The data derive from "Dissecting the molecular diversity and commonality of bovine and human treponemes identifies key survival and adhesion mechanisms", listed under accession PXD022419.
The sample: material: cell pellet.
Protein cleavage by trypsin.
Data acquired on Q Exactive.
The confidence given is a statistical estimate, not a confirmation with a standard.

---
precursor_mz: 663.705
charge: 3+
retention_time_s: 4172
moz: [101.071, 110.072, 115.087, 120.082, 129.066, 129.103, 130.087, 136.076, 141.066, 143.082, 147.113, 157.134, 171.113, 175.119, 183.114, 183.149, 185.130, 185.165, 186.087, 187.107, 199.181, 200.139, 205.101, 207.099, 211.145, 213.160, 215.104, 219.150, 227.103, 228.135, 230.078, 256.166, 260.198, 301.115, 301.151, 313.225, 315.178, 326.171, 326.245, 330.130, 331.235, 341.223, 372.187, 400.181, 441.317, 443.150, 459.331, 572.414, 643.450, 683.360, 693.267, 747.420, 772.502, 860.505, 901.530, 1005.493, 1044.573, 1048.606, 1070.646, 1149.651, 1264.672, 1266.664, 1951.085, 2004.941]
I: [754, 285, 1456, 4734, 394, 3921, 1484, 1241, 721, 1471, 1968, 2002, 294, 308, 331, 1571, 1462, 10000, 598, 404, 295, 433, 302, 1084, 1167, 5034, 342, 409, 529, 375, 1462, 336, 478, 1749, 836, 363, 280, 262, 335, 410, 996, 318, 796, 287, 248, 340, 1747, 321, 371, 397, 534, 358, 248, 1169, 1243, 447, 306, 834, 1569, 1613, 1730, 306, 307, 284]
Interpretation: VIIAGGDVDTFEEAIKALK
Estimated confidence: near certain
Modified residues: none | Formula: C90H149N21O29 | Monoisotopic mass: 1988.0830 Da | Precursor neutral mass: 1988.093 Da | Residues the ladder does not order: V1-I2, A4-V8
Fragment annotation: 101.071 is int. AG-CO; 120.082 is imm F; 129.066 is int. AG; 129.103 is y1-H2O; 130.087 is y1-NH3; 147.113 is y1; 157.134 is int. IA-CO; 185.130 is int. IA; 185.165 is a2; 186.087 is int. AGG; 187.107 is int. DV-CO; 200.139 is int. KA; 213.160 is b2; 215.104 is int. DV; 230.078 is int. GGD; 260.198 is y2; 301.115 is int. AGGD; 313.225 is y3-H2O; 326.245 is b3; 330.130 is int. DVD; 331.235 is y3; 441.317 is y4-H2O; 459.331 is y4; 572.414 is y5; 643.450 is y6; 772.502 is y7; 901.530 is y8; 1048.606 is y9; 1149.651 is y10; 1264.672 is y11